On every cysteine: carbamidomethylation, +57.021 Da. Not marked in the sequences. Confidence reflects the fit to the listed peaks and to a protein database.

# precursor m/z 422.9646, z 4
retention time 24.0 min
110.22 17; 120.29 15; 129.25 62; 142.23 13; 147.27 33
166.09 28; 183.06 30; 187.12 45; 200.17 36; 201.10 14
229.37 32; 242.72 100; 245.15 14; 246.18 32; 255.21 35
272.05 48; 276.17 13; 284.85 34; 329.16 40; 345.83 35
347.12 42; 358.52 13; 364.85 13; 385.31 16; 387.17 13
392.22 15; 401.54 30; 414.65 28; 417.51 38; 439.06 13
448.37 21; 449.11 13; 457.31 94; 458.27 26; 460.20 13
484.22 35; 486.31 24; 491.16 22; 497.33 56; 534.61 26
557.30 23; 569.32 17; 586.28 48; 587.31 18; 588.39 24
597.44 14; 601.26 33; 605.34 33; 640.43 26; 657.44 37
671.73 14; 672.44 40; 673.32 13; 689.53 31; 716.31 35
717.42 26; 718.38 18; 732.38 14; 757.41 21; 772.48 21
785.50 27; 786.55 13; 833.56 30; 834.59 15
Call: AQFDRGEIDAEGKPR
Chance of being right: 99%
Modified residues: none
Molecular formula: C71H113N23O25
Theoretical neutral mass: 1687.8278 Da
Precursor error: +0.9 ppm
Intensity explained: 32%
Backbone bonds with an ion: 7 of 14
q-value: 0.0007
Protein match: DnaJ domain-containing protein (KEC54_24030, A0A2N9AKA5)
Residues: 61-75
Organism: Methylorubrum extorquens
Order not fixed by the main ion series: A1-Q2, D4-I8, G12-K13, P14-R15
Annotation:
110.22 17 [unknown]; 120.29 15 [unknown]; 129.25 62 [unknown]; 142.23 13 [unknown]; 147.27 33 [unknown]
166.09 28 [unknown]; 183.06 30 [b2-NH3]; 187.12 45 [unknown]; 200.17 36 [b2]; 201.10 14 [unknown]
229.37 32 [y4++]; 242.72 100 [unknown]; 245.15 14 [unknown]; 246.18 32 [unknown]; 255.21 35 [unknown]
272.05 48 [y2]; 276.17 13 [unknown]; 284.85 34 [unknown]; 329.16 40 [unknown]; 345.83 35 [unknown]
347.12 42 [b3]; 358.52 13 [unknown]; 364.85 13 [unknown]; 385.31 16 [unknown]; 387.17 13 [y7++]
392.22 15 [unknown]; 401.54 30 [unknown]; 414.65 28 [unknown]; 417.51 38 [unknown]; 439.06 13 [unknown]
448.37 21 [y12+++]; 449.11 13 [unknown]; 457.31 94 [y4]; 458.27 26 [y4 iso1]; 460.20 13 [unknown]
484.22 35 [unknown]; 486.31 24 [unknown]; 491.16 22 [unknown]; 497.33 56 [y13+++]; 534.61 26 [unknown]
557.30 23 [unknown]; 569.32 17 [y5-NH3]; 586.28 48 [y5]; 587.31 18 [y5 iso1]; 588.39 24 [unknown]
597.44 14 [unknown]; 601.26 33 [unknown]; 605.34 33 [unknown]; 640.43 26 [y6-NH3]; 657.44 37 [y6]
671.73 14 [y12++]; 672.44 40 [unknown]; 673.32 13 [unknown]; 689.53 31 [unknown]; 716.31 35 [unknown]
717.42 26 [unknown]; 718.38 18 [unknown]; 732.38 14 [unknown]; 757.41 21 [unknown]; 772.48 21 [y7]
785.50 27 [unknown]; 786.55 13 [unknown]; 833.56 30 [unknown]; 834.59 15 [unknown]

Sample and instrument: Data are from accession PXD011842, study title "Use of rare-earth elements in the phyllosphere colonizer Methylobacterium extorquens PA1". This sample is of Methylorubrum extorquens PA1 origin. The sample: strain: PA1; material: bacterial cells. Digestion of the proteins employed trypsin. Mass spectrometer Orbitrap Fusion, fragmentation HCD. MS2 resolution: low (0.5 m/z tolerance).